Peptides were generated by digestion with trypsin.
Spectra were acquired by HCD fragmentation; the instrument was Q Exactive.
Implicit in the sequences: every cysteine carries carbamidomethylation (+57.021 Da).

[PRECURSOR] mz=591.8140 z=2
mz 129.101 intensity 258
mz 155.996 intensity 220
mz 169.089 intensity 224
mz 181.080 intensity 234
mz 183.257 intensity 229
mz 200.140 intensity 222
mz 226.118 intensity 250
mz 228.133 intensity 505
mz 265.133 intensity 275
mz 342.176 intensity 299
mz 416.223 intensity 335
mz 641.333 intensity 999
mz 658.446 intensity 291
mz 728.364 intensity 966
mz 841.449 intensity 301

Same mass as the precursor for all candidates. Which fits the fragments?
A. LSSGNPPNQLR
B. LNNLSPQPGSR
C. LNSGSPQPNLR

It is B, LNNLSPQPGSR.

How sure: 99%
Fragment matches:
416.223 → y4
641.333 → y6
728.364 → y7
841.449 → y8
228.133 → b2
342.176 → b3
200.140 → a2
226.118 → internal-PQ